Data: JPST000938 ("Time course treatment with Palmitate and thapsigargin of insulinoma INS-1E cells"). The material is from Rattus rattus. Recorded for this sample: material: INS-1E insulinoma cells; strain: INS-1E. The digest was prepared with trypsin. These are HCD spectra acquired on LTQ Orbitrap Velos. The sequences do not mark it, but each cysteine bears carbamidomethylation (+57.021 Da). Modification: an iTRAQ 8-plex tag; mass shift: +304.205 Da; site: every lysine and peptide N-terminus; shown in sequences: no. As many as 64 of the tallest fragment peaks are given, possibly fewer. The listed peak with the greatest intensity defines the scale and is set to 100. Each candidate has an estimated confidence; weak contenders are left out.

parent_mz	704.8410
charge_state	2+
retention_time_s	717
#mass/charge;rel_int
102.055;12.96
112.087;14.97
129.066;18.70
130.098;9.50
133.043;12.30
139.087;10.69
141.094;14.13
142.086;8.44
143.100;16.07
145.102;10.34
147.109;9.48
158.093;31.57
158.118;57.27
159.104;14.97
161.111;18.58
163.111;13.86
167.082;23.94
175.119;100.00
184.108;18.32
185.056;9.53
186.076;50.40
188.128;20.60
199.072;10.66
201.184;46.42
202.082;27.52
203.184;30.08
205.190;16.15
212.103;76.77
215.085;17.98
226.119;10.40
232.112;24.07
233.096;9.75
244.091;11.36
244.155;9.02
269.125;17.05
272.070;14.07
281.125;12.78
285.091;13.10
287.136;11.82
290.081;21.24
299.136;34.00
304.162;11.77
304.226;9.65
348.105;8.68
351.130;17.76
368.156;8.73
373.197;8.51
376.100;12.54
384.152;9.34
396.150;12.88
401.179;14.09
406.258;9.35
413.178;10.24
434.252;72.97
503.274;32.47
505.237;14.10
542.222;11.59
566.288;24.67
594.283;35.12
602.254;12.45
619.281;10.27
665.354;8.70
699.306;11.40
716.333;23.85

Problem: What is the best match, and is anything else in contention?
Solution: ECVPNSNER
Estimated confidence: confident

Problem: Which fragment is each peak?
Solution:
| m/z | ion |
|---|---|
| 175.119 | y1 |
| 304.162 | y2 |
| 505.237 | y4 |
| 619.281 | y5 |
| 716.333 | y6 |
| 434.252 | b1 |
| 594.283 | b2 |
| 158.093 | y1-NH3 |
| 287.136 | y2-NH3 |
| 401.179 | y3-NH3 |
| 602.254 | y5-NH3 |
| 699.306 | y6-NH3 |
| 406.258 | a1 |
| 566.288 | a2 |
| 665.354 | a3 |
| 281.125 | PNS-H2O internal |
| 299.136 | PNS internal |
| 413.178 | PNSN internal |
| 542.222 | PNSNE internal |
| 102.055 | imm E |
| 112.087 | imm R-NH3 |
| 133.043 | imm C(cam) |